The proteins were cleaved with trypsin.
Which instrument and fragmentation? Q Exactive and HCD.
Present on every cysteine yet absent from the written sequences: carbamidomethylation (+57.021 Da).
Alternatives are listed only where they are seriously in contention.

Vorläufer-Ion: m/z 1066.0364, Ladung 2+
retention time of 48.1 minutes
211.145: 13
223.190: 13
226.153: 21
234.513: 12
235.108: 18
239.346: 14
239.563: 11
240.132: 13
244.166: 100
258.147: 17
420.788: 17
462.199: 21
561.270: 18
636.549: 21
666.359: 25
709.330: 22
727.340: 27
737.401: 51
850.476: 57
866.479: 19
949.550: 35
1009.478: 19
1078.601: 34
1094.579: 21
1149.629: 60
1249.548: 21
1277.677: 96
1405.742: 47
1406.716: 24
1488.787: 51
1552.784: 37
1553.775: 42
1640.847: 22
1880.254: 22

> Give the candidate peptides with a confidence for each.
YASSAVM[Oxidation]QGAAEVIAYGTAVR (good, 90%)

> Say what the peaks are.
- b2+, 235.108
- internal SAV-H2O, 240.132
- internal SAV, 258.147
- b5-H2O+, 462.199
- b6-H2O+, 561.270
- y6+, 666.359
- y7+, 737.401
- y8+, 850.476
- y9+, 949.550
- y10+, 1078.601
- y11+, 1149.629
- y13+, 1277.677
- y14+, 1405.742
- y15-CH4SO+, 1488.787
- y15+, 1552.784
- y15+ M+1, 1553.775

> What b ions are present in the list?
b2.

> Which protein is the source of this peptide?
UPF0145 protein HMP0721_2405 (HMP0721_2405, E6MK69, Pseudoramibacter alactolyticus), residues 81 to 101.

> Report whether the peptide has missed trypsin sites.
Zero.